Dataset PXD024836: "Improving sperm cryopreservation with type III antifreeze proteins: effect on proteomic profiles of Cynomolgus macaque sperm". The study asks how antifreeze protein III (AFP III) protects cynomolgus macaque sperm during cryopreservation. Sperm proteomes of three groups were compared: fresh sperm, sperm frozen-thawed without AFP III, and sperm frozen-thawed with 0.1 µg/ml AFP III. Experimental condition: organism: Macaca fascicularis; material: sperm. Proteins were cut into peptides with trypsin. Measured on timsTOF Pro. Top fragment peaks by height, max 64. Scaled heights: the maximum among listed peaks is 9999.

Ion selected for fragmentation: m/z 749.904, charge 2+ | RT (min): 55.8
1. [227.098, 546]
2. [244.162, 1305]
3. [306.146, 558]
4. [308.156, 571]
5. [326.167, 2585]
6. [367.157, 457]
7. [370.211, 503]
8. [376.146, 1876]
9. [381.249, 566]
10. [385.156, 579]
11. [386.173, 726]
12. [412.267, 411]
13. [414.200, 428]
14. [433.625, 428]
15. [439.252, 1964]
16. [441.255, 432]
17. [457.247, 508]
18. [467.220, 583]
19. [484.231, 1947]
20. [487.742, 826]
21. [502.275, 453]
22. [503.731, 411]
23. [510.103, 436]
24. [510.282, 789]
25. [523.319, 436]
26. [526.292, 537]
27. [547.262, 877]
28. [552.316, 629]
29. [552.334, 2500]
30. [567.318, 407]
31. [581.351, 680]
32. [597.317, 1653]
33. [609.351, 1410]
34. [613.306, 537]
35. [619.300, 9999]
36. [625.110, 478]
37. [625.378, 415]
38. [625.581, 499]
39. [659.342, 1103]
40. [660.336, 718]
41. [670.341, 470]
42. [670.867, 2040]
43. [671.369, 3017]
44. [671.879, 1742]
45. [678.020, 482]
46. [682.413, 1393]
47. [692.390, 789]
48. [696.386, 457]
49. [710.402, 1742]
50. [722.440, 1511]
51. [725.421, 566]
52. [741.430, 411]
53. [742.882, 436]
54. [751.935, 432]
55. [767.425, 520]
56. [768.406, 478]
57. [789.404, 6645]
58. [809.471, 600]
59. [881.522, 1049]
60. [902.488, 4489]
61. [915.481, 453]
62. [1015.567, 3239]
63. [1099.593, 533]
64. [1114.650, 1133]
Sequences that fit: {"ASPEVLLGIPYDPK": "confident"}
Elemental formula: C70H111N15O21
Theoretical neutral mass: 1497.8079 Da
Backbone bonds with an ion: 8 of 13
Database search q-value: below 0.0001
Termini: one end was not made by the enzyme
What each peak is: 227.098 [int. PE], 244.162 [y2], 308.156 [int. PEV-H2O], 326.167 [int. PEV], 367.157 [b4-H2O], 376.146 [int. PYD], 439.252 [int. PEVL], 484.231 [b5], 552.334 [int. PEVLL], 597.317 [b6], 609.351 [int. PEVLLG], 619.300 [y5], 670.867 [y12²⁺], 671.369 [y12²⁺+i], 692.390 [b7-H2O], 710.402 [b7], 767.425 [b8], 789.404 [y7], 902.488 [y8], 1015.567 [y9], 1114.650 [y10]